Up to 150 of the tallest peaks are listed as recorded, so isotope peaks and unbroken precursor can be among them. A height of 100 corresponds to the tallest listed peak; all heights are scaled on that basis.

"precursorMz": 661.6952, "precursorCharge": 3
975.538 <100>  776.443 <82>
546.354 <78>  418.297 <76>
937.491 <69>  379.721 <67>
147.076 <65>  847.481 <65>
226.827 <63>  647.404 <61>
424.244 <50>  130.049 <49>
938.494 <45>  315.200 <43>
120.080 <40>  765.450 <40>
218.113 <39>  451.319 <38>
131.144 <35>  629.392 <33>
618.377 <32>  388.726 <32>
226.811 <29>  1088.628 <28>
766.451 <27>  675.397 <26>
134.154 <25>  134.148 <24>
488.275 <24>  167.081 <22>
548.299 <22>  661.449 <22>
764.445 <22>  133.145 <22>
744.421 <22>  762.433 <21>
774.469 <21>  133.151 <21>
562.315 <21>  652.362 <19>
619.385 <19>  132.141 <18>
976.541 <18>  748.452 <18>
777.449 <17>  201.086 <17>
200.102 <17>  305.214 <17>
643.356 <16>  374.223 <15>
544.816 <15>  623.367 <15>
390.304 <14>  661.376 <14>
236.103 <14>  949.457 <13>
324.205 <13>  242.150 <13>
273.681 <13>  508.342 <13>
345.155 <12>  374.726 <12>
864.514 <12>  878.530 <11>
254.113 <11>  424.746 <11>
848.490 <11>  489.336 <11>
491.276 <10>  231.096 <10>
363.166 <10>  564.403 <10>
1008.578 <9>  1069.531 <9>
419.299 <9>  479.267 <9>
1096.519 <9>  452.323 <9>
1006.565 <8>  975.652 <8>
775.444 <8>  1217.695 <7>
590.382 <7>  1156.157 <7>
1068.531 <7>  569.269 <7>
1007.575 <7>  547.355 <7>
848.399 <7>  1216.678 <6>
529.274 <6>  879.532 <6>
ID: [+304.2071]-LQTEAQLQSFITTAQ [99%]
Mods: a TMTpro tag on the N-terminus
Chemical formula: C81[13C]7H144N20[15N]2O29
Calculated monoisotopic mass: 1982.0645 Da
Intensity explained: 45%
Stretches of unproven order: S9-T13
Assigned peaks: 120.080 [imm(F)] | 131.144 [reporter] | 132.141 [reporter] | 133.145 [reporter] | 133.151 [reporter] | 134.148 [reporter] | 134.154 [reporter] | 147.076 [y1] | 200.102 [y2-H2O] | 201.086 [y2-NH3] | 218.113 [y2] | 305.214 [cleaved tag] | 345.155 [int(QSF-H2O)] | 363.166 [int(QSF)] | 390.304 [a1] | 418.297 [b1] | 419.299 [b1+i] | 546.354 [b2] | 547.355 [b2+i] | 629.392 [b3-H2O] | 647.404 [b3] | 748.452 [a4] | 776.443 [b4] | 777.449 [b4+i] | 847.481 [b5] | 848.490 [b5+i] | 975.538 [b6] | 976.541 [b6+i] | 1088.628 [b7] | 1216.678 [b8]

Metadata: Digestion enzyme: trypsin. Note that the instrument was Orbitrap Fusion Lumos.